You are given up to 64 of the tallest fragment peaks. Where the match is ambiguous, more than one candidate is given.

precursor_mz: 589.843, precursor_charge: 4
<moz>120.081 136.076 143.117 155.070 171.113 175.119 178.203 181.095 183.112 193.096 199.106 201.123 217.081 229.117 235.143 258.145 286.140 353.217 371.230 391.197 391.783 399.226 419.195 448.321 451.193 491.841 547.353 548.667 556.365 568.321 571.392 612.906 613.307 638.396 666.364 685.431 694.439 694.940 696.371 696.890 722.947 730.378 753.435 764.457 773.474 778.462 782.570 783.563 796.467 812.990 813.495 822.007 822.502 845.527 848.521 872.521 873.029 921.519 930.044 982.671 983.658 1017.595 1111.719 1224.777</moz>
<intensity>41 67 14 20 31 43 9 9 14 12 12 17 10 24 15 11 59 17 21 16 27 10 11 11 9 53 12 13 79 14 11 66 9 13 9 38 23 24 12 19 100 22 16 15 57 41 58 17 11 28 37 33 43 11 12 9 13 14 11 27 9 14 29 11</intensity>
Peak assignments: 175.119 -> y1, 782.570 -> y6, 391.783 -> y6 2+, 448.321 -> y7 2+, 982.671 -> y8, 491.841 -> y8 2+, 1111.719 -> y9, 556.365 -> y9 2+, 612.906 -> y10 2+, 694.439 -> y11 2+, 722.947 -> y12 2+, 773.474 -> y13 2+, 822.007 -> y14 2+, 872.521 -> y15 2+, 930.044 -> y16 2+, 229.117 -> b2, 286.140 -> b3, 399.226 -> b4, 547.353 -> y9-H2O 2+, 685.431 -> y11-H2O 2+, 764.457 -> y13-H2O 2+, 812.990 -> y14-H2O 2+, 813.495 -> y14-NH3 2+, 921.519 -> y16-NH3 2+, 201.123 -> a2, 258.145 -> a3, 371.230 -> a4, 143.117 -> internal-GL-CO, 171.113 -> internal-GL, 199.106 -> internal-TP, 217.081 -> internal-DT, 419.195 -> internal-PTGY, 136.076 -> immonium Y, 694.940 -> y11 2+ isotope, 822.502 -> y14 2+ isotope, 873.029 -> y15 2+ isotope
Possible sequences:
1. LDGLVDTPTGYIESLPK(me2)VVK(me2)R, probability 85%
Monoisotopic mass: 2355.3413 Da | Intensity explained: 73% | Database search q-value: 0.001 | Protein's organism: Mus musculus | Precursor neutral mass: 2355.343 Da

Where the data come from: Sample origin: Mus musculus. Sample conditions: strain: C57BL/6; material: primary cortical neurons (embryonic, 7 days in vitro); medium: neurobasal medium with B27; extract: N-terminal peptide enrichment (TAILS); fraction: fraction 2. The enzyme used for digestion was trypsin. Spectra were acquired by HCD fragmentation; the instrument was LTQ Orbitrap.